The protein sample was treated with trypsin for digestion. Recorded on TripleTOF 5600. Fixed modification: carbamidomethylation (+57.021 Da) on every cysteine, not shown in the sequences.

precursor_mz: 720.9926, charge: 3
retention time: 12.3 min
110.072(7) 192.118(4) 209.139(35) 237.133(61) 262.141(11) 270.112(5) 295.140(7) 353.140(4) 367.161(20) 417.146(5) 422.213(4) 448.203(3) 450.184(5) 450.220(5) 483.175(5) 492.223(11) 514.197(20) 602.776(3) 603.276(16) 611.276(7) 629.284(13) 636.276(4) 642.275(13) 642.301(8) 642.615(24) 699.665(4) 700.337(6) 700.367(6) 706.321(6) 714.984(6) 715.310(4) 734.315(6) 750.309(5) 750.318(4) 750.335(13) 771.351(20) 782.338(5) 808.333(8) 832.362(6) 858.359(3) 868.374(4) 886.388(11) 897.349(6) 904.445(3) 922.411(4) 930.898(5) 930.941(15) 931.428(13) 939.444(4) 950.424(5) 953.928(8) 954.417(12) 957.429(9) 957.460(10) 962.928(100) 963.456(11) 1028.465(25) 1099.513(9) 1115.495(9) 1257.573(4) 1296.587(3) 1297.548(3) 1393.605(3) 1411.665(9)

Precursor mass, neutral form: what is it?
Applying (m/z − 1.00728) × 3 yields 2159.956 Da.

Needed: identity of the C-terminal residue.
Lysine, i.e. K.

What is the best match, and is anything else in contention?
1. HVPPGDM(ox)PGGTAAADAAHTEDK | 0.99

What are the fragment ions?
y20 2+ (962.928) | b2 (237.133) | a2 (209.139) | y10 (1028.465) | y7 (771.351) | PPGD internal (367.161) | PPGDM(ox) internal (514.197) | y5 (629.284) | y20-NH3 2+ (954.417) | y4 (492.223) | y2 (262.141) | y8 (886.388) | y9 (957.429) | y11 (1099.513) | y15 (1411.665) | b12-H2O (1115.495) | y20-H2O 2+ (953.928) | y5-H2O (611.276) | immonium H (110.072) | y6 (700.337) | y15 2+ (706.321) | precursor-H2O 3+ (714.984) | PGDM(ox) internal (417.146) | b20 2+ (950.424) | precursor-CH4SO 3+ (699.665) | precursor-NH3 3+ (715.310) | b7 (750.318) | y8-H2O (868.374) | y13 (1257.573) | b13 2+ (602.776) | y14-H2O (1296.587) | y14-NH3 (1297.548)

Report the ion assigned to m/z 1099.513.
m/z 1099.513 = y11; the last 11 residues (AAADAAHTEDK), charge 1+.

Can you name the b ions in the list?
b2, b7, b13 and b20.

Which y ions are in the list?
y2, y4, y5, y6, y7, y8, y9, y10, y11, y13, y15 and y20.